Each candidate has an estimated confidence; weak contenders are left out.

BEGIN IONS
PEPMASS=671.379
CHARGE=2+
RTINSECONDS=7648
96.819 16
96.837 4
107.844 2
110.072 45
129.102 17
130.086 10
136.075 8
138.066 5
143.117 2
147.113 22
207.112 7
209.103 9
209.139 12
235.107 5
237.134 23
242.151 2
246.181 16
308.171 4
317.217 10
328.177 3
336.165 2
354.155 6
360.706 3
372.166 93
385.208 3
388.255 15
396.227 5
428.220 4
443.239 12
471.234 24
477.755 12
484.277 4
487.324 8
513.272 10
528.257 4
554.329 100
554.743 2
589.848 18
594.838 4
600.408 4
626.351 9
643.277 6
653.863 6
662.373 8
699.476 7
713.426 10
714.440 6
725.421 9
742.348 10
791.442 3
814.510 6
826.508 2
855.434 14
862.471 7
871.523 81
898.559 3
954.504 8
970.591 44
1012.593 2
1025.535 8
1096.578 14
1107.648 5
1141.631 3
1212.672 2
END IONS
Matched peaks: 147.113 [y1 +K] | 246.181 [y2 +V] | 317.217 [y3 +A] | 388.255 [y4 +A] | 487.324 [y5 +V] | 600.408 [y6 +I] | 699.476 [y7 +V] | 814.510 [y8 +D] | 871.523 [y9 +G] | 970.591 [y10 +V] | 1107.648 [y11 +H] | 554.329 [y11++] | 589.848 [y12++ +A] | 235.107 [b2 +YA] | 372.166 [b3 +H] | 471.234 [b4 +V] | 528.257 [b5 +G] | 643.277 [b6 +D] | 742.348 [b7 +V] | 855.434 [b8 +I] | 428.220 [b8++] | 954.504 [b9 +V] | 477.755 [b9++] | 1025.535 [b10 +A] | 513.272 [b10++] | 1096.578 [b11 +A] | 129.102 [y1-H2O] | 130.086 [y1-NH3] | 354.155 [b3-H2O] | 207.112 [a2] | 443.239 [a4] | 662.373 [prec-H2O++] | 209.103 [int AH] | 209.139 [int HV-CO] | 237.134 [int HV] | 242.151 [int VAA] | 308.171 [int AHV] | 385.208 [int GDVI] | 110.072 [Imm-H] | 136.075 [Imm-Y]
ID: YAHVGDVIVAAVK
Match confidence: high, 99%
Alternative assignments: nothing close
Chemical formula: C62H100N16O17
Bonds covered: 12 of 12

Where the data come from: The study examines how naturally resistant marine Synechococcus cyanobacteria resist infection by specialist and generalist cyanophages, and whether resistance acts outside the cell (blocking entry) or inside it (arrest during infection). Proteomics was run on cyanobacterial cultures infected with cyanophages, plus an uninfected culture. Sample details: organism: Synechococcus; treatment: cyanophage infection. The peptides result from digestion with trypsin. MS instrument: Q Exactive | fragmentation: HCD.